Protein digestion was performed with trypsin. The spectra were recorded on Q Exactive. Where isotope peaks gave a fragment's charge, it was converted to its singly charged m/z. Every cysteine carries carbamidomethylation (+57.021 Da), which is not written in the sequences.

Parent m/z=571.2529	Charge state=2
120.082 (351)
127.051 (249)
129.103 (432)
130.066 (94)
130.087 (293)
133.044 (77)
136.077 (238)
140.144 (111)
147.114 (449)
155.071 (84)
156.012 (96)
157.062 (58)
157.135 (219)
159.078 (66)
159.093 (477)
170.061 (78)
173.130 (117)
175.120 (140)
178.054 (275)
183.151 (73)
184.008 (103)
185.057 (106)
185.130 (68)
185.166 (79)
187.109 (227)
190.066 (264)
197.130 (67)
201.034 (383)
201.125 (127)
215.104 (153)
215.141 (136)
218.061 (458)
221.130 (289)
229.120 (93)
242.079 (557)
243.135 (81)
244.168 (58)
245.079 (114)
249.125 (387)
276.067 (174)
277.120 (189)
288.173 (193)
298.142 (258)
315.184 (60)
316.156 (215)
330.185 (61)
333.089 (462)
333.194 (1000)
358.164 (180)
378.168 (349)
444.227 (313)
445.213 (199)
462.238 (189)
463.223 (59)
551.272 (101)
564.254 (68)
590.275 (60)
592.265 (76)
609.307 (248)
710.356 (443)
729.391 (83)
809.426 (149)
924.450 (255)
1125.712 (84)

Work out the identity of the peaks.
- 147.114: y(1)
- 333.194: y(2)
- 462.238: y(3)
- 609.307: y(4)
- 710.356: y(5)
- 809.426: y(6)
- 924.450: y(7)
- 218.061: b(2)
- 333.089: b(3)
- 129.103: y(1)-H2O
- 130.087: y(1)-NH3
- 315.184: y(2)-H2O
- 444.227: y(3)-H2O
- 445.213: y(3)-NH3
- 190.066: a(2)
- 173.130: int(VT-CO)
- 187.109: int(DV-CO)
- 201.125: int(VT)
- 215.104: int(DV)
- 221.130: int(TF-CO)
- 249.125: int(TF)
- 276.067: int(CD)
- 277.120: int(FE)
- 378.168: int(TFE)
- 463.223: int(DVTF)
- 120.082: immonium F
- 133.044: immonium C(cam)
- 159.093: immonium W

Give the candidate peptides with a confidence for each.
{"GCDVTFEWK": "99%"}

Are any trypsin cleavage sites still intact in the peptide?
No missed cleavages.

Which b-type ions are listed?
b2 and b3.

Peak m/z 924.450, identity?
The identity of the m/z 924.450 peak is y(7): the last 7 residues (DVTFEWK), charge 1+.

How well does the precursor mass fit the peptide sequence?
Calculated m/z: 571.2528; error: +0.2 ppm.